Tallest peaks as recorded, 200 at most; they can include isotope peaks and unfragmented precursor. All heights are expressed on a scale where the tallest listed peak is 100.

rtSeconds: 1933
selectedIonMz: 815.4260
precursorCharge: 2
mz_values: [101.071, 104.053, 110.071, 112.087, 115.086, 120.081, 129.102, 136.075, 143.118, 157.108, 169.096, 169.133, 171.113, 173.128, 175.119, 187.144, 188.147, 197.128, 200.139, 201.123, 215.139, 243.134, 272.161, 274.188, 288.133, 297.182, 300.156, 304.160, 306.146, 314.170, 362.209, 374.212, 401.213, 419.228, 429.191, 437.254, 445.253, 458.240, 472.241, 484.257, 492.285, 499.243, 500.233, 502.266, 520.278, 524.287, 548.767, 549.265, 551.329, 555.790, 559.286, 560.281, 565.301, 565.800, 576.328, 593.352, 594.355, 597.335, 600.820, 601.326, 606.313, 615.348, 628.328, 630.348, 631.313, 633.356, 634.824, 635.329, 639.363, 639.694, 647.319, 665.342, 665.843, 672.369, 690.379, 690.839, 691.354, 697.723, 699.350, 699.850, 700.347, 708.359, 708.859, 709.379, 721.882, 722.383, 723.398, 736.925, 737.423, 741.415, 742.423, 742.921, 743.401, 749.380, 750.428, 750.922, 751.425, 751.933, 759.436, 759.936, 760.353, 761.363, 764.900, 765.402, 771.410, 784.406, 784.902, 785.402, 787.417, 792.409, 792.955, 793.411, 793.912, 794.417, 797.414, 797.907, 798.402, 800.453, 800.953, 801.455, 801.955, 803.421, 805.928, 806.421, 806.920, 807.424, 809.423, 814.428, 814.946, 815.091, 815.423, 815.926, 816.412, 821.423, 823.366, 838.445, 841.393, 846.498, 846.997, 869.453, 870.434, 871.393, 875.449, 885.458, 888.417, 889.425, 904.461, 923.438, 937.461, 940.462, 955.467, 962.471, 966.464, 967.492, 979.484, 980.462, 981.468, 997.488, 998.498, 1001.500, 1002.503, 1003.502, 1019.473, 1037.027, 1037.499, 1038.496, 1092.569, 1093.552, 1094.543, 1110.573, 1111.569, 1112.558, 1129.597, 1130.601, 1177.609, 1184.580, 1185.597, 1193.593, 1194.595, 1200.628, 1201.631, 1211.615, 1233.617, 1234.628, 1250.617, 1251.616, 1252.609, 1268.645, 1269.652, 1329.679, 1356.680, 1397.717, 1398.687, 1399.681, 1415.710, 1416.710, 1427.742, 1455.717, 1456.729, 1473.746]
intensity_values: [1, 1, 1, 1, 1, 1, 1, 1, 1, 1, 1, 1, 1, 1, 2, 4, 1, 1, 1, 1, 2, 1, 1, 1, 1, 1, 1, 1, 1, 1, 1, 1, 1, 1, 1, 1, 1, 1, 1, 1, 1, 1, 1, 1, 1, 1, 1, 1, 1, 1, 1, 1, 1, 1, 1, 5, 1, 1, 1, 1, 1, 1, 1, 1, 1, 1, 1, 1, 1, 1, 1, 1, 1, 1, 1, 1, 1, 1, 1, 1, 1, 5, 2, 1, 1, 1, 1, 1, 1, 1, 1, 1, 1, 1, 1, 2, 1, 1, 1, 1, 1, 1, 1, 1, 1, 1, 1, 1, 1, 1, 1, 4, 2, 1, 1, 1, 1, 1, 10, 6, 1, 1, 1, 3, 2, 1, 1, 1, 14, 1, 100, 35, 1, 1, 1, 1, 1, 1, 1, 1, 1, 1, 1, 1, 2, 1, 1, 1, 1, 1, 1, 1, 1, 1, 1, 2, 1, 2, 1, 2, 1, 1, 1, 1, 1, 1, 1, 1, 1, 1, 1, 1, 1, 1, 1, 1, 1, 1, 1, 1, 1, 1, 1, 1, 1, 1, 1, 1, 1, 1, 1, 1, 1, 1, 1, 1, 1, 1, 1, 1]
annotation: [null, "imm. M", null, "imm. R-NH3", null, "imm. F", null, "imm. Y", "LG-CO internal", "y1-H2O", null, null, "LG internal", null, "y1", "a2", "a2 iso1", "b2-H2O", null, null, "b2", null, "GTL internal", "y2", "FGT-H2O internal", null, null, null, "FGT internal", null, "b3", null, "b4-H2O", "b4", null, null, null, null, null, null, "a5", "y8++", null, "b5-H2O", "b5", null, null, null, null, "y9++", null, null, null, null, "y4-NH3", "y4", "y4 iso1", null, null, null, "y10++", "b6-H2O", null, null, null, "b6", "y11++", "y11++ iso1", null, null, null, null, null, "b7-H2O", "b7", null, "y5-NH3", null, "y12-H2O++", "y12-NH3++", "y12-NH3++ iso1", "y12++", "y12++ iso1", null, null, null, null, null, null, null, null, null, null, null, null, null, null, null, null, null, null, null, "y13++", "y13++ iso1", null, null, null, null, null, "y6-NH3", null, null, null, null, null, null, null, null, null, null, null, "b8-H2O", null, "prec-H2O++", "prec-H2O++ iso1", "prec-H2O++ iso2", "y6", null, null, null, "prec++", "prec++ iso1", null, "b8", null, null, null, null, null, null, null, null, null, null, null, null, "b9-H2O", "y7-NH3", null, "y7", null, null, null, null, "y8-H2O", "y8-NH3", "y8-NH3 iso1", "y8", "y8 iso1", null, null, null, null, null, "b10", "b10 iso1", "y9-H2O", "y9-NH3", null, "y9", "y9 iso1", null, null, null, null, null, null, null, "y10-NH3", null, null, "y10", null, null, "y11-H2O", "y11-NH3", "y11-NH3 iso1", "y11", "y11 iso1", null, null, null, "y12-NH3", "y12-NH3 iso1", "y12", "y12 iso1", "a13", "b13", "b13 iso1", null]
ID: TIFGTLGMTDYRVR [high, 99%]
Modifications: none
Elemental formula: C72H116N20O21S
Calculated mass: 1628.8345 Da
Precursor mass error: +1.8 ppm
Share of listed intensity explained: 70%
Species: Akkermansia muciniphila
Observed mass: 1628.837 Da
Residues whose order the peaks leave open: T9-D10, Y11-R12

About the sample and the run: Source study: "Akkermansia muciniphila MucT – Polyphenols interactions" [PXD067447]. Origin (species): Akkermansia muciniphila ATCC BAA-835. Recorded for this sample: strain: MucT (ATCC BAA-835); material: cells; medium: basal medium; treatment: vehicle control; time: 21 h. Proteins were subjected to digestion with trypsin. For these measurements the instrument was Orbitrap Exploris 480 and fragmentation was done by HCD.